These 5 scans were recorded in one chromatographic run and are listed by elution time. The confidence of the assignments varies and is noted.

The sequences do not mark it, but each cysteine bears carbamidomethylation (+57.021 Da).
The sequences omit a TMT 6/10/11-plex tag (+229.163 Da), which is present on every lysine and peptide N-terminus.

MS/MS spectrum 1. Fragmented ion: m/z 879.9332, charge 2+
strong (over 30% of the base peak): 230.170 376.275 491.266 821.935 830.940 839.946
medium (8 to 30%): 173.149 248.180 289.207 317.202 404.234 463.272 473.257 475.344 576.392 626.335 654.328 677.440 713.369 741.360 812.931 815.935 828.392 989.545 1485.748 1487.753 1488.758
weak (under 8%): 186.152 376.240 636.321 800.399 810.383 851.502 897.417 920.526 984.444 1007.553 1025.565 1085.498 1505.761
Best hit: SSSYSS[Phospho]SSTTVK (low, 40%); else SSSYSSSS[Phospho]TTVK (low, 40%); else SSSYSSS[Phospho]STTVK (very low, 20%)
These differ only in where the modification sits.
From protein: Proteinase-activated receptor 2 (F2RL1, P55085)
Residues: 383-394
Matched peaks (top candidate):
230.17 → tag ion
289.21 → a1
317.20 → b1
376.24 → a2
376.28 → y1
404.23 → b2
463.27 → a3
473.26 → b3-H2O
475.34 → y2
491.27 → b3
576.39 → y3
626.34 → a4
636.32 → b4-H2O
654.33 → b4
677.44 → y4
713.37 → a5
741.36 → b5
810.38 → b6-H3PO4
830.94 → p-H3PO4^2
851.50 → y6
897.42 → b7-H3PO4
920.53 → y7-H3PO4
984.44 → b8-H3PO4
1007.55 → y8-H3PO4
1085.50 → b9-H3PO4

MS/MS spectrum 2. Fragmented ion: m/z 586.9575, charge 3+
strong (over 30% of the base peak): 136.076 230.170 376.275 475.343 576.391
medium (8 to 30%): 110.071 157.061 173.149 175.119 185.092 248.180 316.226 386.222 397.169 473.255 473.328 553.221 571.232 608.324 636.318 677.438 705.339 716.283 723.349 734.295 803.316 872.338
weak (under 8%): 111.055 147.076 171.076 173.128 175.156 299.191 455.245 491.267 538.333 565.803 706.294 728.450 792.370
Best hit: S[Phospho]SSYSSSSTTVK (high, 95%)
Molecular formula: C65[13C]8H122N15[15N]2O30P
Theoretical neutral mass: 1757.8490 Da
Cleavages seen: 7 of 11
From protein: Proteinase-activated receptor 2 (F2RL1, P55085)
Residues: 383-394
Matched peaks:
136.08 → immonium Y
230.17 → tag ion
376.28 → y1
386.22 → b2-H3PO4
397.17 → b1
473.26 → b3-H3PO4
475.34 → y2
553.22 → b3-H2O
571.23 → b3
576.39 → y3
636.32 → b4-H3PO4
677.44 → y4
716.28 → b4-H2O
723.35 → b5-H3PO4
734.30 → b4
803.32 → b5-H2O

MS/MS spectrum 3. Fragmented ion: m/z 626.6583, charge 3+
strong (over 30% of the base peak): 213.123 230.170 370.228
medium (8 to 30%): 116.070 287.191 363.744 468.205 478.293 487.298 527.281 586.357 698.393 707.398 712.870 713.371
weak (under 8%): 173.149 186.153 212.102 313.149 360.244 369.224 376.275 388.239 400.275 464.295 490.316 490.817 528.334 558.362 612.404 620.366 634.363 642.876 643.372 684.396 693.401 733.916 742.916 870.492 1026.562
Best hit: GT[Phospho]PMKPNTQATPP (high, 95%)
Molecular formula: C73[13C]8H135N18[15N]2O26PS
Theoretical neutral mass: 1876.9524 Da
Cleavages seen: 5 of 12
From protein: Intercellular adhesion molecule 1 (ICAM1, P05362)
Residues: 520-532
Matched peaks:
116.07 → y1
212.10 → int PN
213.12 → y2
230.17 → tag ion
287.19 → b1
313.15 → int PNT
370.23 → b2-H3PO4
468.21 → b2
478.29 → b5-H3PO4^2
527.28 → b5^2
586.36 → int PMK
634.36 → b8-H3PO4^2
698.39 → b9-H3PO4^2
733.92 → b10-H3PO4^2

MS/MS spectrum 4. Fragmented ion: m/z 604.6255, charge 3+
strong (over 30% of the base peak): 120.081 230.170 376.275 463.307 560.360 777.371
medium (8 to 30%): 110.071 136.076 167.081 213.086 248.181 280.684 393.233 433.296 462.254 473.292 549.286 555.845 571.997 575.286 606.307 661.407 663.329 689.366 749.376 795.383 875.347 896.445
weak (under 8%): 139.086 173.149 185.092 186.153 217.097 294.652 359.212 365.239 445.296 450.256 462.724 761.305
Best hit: YS[Phospho]SGGNFETPSK (moderate, 75%); else YSS[Phospho]GGNFETPSK (very low, 25%)
These differ only in where the modification sits.
From protein: Occludin (OCLN, Q16625)
Residues: 368-379
Matched peaks (top candidate):
120.08 → immonium F
136.08 → immonium Y
167.08 → int PS-H2O
185.09 → int PS
230.17 → tag ion
280.68 → y3^2
365.24 → a1
376.28 → y1
393.23 → b1
445.30 → y2-H2O
462.25 → b2-H3PO4
463.31 → y2
549.29 → b3-H3PO4
560.36 → y3
606.31 → b4-H3PO4
661.41 → y4
663.33 → b5-H3PO4
761.31 → b5
777.37 → b6-H3PO4
875.35 → b6

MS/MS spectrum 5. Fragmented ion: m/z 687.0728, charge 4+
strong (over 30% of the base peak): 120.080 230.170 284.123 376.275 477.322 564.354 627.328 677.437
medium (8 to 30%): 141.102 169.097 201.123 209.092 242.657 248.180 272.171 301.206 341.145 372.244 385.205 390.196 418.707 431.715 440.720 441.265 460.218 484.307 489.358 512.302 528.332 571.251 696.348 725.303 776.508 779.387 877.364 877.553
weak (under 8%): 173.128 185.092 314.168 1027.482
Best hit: AAS[Phospho]ADSTTEGT[Phospho]PADGFTVLSTK (very low, 35%); else AAS[Phospho]ADS[Phospho]TTEGTPADGFTVLSTK (very low, 30%); else AAS[Phospho]ADST[Phospho]TEGTPADGFTVLSTK (very low, 20%); else AAS[Phospho]ADSTT[Phospho]EGTPADGFTVLSTK (very low, 15%)
These differ only in where the modification sits.
From protein: Core histone macro-H2A.1 (MACROH2A1, O75367)
Residues: 168-189
Matched peaks (top candidate):
120.08 → immonium F
141.10 → int PA-CO
169.10 → int PA
173.13 → int TV-CO
201.12 → int TV
230.17 → tag ion
284.12 → int PAD
301.21 → b1
341.15 → int PADG
372.24 → b2
376.28 → y1
441.27 → b3-H3PO4
477.32 → y2
512.30 → b4-H3PO4
564.35 → y3
627.33 → b5-H3PO4
677.44 → y4
725.30 → b5
776.51 → y5
877.55 → y6

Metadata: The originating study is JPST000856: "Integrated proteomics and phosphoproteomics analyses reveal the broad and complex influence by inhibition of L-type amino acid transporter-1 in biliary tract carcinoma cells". This one is from Homo sapiens. Conditions of this sample: strain: HuCCT1; material: biliary tract cancer cells; extract: IMAC phosphopeptide enrichment. Protein digestion was performed with trypsin. Tandem mass spectra were obtained on Q Exactive.